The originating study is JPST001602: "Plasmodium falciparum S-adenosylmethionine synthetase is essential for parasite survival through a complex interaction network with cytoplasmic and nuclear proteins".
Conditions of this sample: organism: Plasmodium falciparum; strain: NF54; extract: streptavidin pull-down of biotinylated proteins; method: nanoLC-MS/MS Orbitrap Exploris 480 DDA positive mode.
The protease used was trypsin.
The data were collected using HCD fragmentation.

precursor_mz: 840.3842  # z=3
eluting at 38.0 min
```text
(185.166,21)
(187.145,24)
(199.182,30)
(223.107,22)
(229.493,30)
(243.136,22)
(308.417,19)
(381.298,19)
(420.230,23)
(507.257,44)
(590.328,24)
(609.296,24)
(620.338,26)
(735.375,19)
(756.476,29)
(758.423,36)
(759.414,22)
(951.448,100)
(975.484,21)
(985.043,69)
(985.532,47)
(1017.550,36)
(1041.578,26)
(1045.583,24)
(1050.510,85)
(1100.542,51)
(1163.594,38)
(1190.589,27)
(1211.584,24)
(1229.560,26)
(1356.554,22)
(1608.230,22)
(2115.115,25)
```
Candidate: SYC[+57.0215]NDQSTGTLEIVSEDLSC[+57.0215]LK (0.90)
Chemical formula: C103H167N27O42S2; Matched intensity: 35%
Matched peaks: 223.107 is a2+ | 420.230 is y3+ | 507.257 is y4+ | 620.338 is y5+ | 735.375 is y6+ | 951.448 is y8+ | 1050.510 is y9+ | 1163.594 is y10+ | 1356.554 is b12+